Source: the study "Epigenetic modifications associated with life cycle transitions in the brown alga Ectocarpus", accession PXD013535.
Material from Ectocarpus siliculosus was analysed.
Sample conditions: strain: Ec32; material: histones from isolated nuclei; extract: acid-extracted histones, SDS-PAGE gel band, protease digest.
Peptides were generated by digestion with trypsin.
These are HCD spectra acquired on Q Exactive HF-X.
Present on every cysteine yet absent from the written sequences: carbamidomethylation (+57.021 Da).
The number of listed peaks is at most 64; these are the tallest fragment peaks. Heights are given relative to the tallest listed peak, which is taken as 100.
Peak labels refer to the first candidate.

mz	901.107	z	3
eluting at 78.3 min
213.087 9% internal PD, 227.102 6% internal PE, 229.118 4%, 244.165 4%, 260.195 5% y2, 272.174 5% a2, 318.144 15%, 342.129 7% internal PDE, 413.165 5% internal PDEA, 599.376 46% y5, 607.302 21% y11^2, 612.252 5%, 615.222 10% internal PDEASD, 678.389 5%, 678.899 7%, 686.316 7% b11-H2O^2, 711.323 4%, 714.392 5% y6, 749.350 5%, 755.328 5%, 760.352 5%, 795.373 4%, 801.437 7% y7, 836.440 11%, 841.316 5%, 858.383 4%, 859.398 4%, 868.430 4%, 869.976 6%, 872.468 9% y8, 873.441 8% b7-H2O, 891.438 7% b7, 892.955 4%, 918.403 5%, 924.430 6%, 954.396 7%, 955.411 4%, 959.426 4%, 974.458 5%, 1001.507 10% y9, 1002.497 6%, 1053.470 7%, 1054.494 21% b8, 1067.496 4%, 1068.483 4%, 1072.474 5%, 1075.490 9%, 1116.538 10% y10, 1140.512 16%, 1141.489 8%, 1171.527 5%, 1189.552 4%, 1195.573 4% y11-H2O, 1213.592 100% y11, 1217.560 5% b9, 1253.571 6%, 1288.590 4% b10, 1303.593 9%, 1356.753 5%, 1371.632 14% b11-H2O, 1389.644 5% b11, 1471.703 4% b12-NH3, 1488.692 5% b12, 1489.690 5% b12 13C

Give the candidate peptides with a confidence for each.
1) WLKFDNSYYATVPDEASDPELLK [0.99]

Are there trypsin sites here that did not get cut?
Count: 1. Location: after K3.

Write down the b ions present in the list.
b7, b8, b9, b10, b11 and b12.